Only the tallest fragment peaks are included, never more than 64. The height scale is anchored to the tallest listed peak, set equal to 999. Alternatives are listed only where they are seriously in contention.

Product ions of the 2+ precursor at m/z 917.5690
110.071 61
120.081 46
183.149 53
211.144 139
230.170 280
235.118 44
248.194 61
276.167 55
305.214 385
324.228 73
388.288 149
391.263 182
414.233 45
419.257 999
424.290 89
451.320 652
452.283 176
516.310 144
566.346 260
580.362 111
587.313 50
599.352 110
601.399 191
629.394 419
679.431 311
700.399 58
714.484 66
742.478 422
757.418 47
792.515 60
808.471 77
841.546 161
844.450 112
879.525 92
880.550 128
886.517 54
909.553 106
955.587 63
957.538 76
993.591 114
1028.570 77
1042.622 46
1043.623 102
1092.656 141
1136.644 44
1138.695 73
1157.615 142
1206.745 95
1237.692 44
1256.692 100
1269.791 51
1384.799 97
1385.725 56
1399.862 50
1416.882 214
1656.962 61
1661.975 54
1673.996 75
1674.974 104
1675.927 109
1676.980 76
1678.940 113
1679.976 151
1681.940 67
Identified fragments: 451.320 [y1 +K(tmtpro)], 566.346 [y2 +D], 679.431 [y3 +I], 792.515 [y4 +I], 993.591 [y6 +NS], 1092.656 [y7 +V], 419.257 [b1 +(tmtpro)-N], 516.310 [b2 +P], 629.394 [b3 +L], 742.478 [b4 +I], 841.546 [b5 +V], 955.587 [b6 +N], 1042.622 [b7 +S], 391.263 [a1], 601.399 [a3], 714.484 [a4], 183.149 [internal-PL-CO], 211.144 [internal-PL], 324.228 [internal-PLI], 414.233 [internal-IVNS], 305.214 [whole tag]
Top candidate: (tmtpro)-NPLIVNSIIDK(tmtpro) (almost certain)
Modified residues: a TMTpro tag on the N-terminus and a TMTpro tag on K11
Formula: C71[13C]14H146N16[15N]4O23
Calculated monoisotopic mass: 1833.1221 Da
Precursor mass error: +0.7 ppm
Share of listed intensity explained: 56%
Taxon: Mus musculus
Observed mass: 1833.123 Da

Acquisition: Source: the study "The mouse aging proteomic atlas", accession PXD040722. Sample species: Mus musculus. Conditions of this sample: strain: C57BL/6J; genotype: wild type; mixed in run: ages 6, 15, 24 and 30 months. The digesting enzyme was trypsin. The instrument used was Orbitrap Fusion Lumos.